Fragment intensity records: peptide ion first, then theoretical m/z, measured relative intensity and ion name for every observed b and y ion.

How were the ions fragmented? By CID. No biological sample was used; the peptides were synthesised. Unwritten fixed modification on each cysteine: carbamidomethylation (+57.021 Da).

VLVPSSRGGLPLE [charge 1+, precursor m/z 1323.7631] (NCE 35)
471.28 1 y_4
496.31 1 b_5
583.34 2 b_6
585.32 5 y_6
739.45 52 b_7
741.43 11 y_7
796.47 9 b_8
828.46 19 y_8
853.49 19 b_9
915.49 7 y_9
966.57 56 b_10
1012.54 71 y_10
1063.63 13 b_11
1111.61 24 y_11
1176.71 100 b_12
1224.69 8 y_12

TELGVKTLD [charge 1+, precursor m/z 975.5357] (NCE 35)
344.18 3 b_3
348.18 1 y_3
401.20 7 b_4
476.27 32 y_4
500.27 33 b_5
575.34 9 y_5
628.37 12 b_6
632.36 14 y_6
729.41 66 b_7
745.45 46 y_7
842.50 100 b_8
874.49 1 y_8

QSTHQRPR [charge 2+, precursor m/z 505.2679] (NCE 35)
175.12 55 y_1
216.10 5 b_2
272.17 17 y_2
317.15 5 b_3
347.20 5 y_5^2
369.69 10 b_6^2
418.21 22 b_7^2
428.27 13 y_3
441.24 13 y_7^2
454.20 17 b_4
556.33 8 y_4
582.26 5 b_5
693.39 21 y_5
738.36 100 b_6
794.44 7 y_6
835.42 65 b_7
881.47 26 y_7

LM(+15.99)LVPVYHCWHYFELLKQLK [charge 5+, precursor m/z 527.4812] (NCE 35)
210.48 1 y_5^3
248.18 1 y_6^3
258.68 1 y_4^2
260.20 1 y_2
261.13 23 b_2
315.22 1 y_5^2
340.21 1 y_8^3
371.76 9 y_6^2
374.21 8 b_3
388.26 3 y_3
394.57 2 y_9^3
436.28 1 y_7^2
440.26 2 y_10^3
473.28 17 b_4
484.90 6 b_11^3
485.26 6 b_8^2
509.82 15 y_8^2
516.35 9 y_4
539.26 1 b_12^3
555.63 7 y_12^3
565.28 1 b_9^2
570.33 10 b_5
588.28 3 b_13^3
591.35 12 y_9^2
629.43 5 y_5
631.29 100 b_14^3
658.32 1 b_10^2
659.88 7 y_10^2
669.40 20 b_6
688.69 19 y_15^3
706.68 2 b_16^3
721.04 2 y_16^3
726.85 3 b_11^2
742.52 3 y_6
749.38 3 b_17^3
752.92 2 y_11^2
754.06 20 y_17^3
792.07 3 b_18^3
808.38 1 b_12^2
829.76 1 b_19^3
832.46 1 b_7
832.93 15 y_12^2
840.77 1 y_19^3
871.56 2 y_7
881.92 1 b_13^2
901.46 5 y_13^2
946.44 2 b_14^2
969.52 1 b_8
983.00 8 y_14^2
1018.63 3 y_8
1032.53 1 y_15^2
1123.57 1 b_17^2
1129.55 1 b_9
1181.69 1 y_9
1260.65 1 y_19^2
1315.63 1 b_10
1452.69 1 b_11
1504.83 1 y_11
1664.86 1 y_12

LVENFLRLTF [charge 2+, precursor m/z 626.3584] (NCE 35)
213.16 3 b_2
267.13 7 y_2
325.21 1 y_5^2
342.20 2 b_3
380.22 4 y_3
398.74 1 y_6^2
436.75 7 b_7^2
456.25 2 b_4
493.30 13 b_8^2
520.28 5 y_8^2
536.32 14 y_4
543.82 100 b_9^2
569.82 1 y_9^2
603.31 7 b_5
649.40 13 y_5
716.40 5 b_6
796.47 4 y_6
872.50 18 b_7
910.51 6 y_7
985.58 21 b_8
1039.56 14 y_8
1086.63 12 b_9
1138.63 1 y_9

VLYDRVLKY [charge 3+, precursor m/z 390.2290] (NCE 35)
182.08 2 y_1
213.16 8 b_2
310.18 1 y_2
324.18 1 b_5^2
339.72 1 y_5^2
373.71 1 b_6^2
376.22 1 b_3
397.23 1 y_6^2
423.26 1 y_3
430.26 1 b_7^2
478.76 100 y_7^2
491.25 1 b_4
494.30 1 b_8^2
522.33 1 y_4
535.31 13 y_8^2
647.35 1 b_5
678.43 1 y_5
793.46 1 y_6
859.50 1 b_7

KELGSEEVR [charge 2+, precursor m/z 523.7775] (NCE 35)
175.12 22 y_1
258.14 5 b_2
274.19 3 y_2
310.16 2 y_5^2
338.67 1 y_6^2
371.23 32 b_3
387.19 5 b_7^2
395.21 3 y_7^2
403.23 7 y_3
428.25 1 b_4
436.72 3 b_8^2
459.73 7 y_8^2
515.28 100 b_5
532.27 10 y_4
619.30 3 y_5
644.33 4 b_6
676.33 50 y_6
773.37 2 b_7
789.41 7 y_7
872.44 11 b_8
918.45 66 y_8

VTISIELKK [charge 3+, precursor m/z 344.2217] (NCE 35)
138.11 1 y_2^2
147.11 1 y_1
194.65 2 y_3^2
201.12 18 b_2
259.17 1 y_4^2
275.21 1 y_2
315.71 1 y_5^2
359.23 8 y_6^2
388.29 2 y_3
401.24 1 b_4
415.77 100 y_7^2
442.78 1 b_8^2
466.29 41 y_8^2
514.32 1 b_5
517.33 1 y_4
630.42 1 y_5
643.37 1 b_6
717.45 2 y_6
830.53 1 y_7

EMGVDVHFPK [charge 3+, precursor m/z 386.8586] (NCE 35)
147.11 1 y_1
196.12 1 y_3^2
244.17 2 y_2
261.09 1 b_2
264.65 1 y_4^2
314.18 5 y_5^2
318.11 1 b_3
371.70 100 y_6^2
391.23 1 y_3
417.18 1 b_4
421.23 3 y_7^2
449.74 50 y_8^2
458.21 1 b_8^2
506.73 1 b_9^2
515.26 1 y_9^2
528.29 1 y_4
532.21 1 b_5
627.36 1 y_5
631.28 1 b_6
742.39 1 y_6
768.33 1 b_7
841.46 1 y_7
898.48 1 y_8
915.40 1 b_8

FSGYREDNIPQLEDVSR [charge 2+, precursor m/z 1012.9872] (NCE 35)
361.22 27 y_3
455.19 1 b_4
472.25 1 y_8^2
476.25 12 y_4
590.28 1 b_10^2
605.29 3 y_5
611.29 6 b_5
654.30 2 b_11^2
710.85 1 b_12^2
718.37 5 y_6
740.34 8 b_6
775.37 1 b_13^2
785.89 2 y_13^2
846.43 2 y_7
855.36 100 b_7
867.43 5 y_14^2
895.94 9 y_15^2
939.45 3 y_16^2
943.48 66 y_8
969.41 18 b_8
1056.57 13 y_9
1082.49 30 b_9
1170.61 91 y_10
1179.54 2 b_10
1285.64 10 y_11
1307.60 4 b_11
1414.68 9 y_12
1420.69 4 b_12
1549.73 11 b_13
1664.76 37 b_14
1763.82 2 b_15
1790.87 1 y_15
1850.86 3 b_16

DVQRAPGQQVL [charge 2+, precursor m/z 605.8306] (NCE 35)
215.10 1 b_2
231.17 2 y_2
343.16 1 b_3
359.23 3 y_3
362.69 1 b_7^2
426.72 1 b_8^2
434.75 1 y_8^2
487.29 1 y_4
490.75 22 b_9^2
499.26 13 b_4
540.28 100 b_10^2
544.31 1 y_5
548.32 1 y_10^2
570.30 42 b_5
641.36 38 y_6
667.35 1 b_6
712.40 5 y_7
724.37 1 b_7
852.43 11 b_8
868.50 4 y_8
980.49 7 b_9
996.56 1 y_9
1079.56 1 b_10
1095.63 1 y_10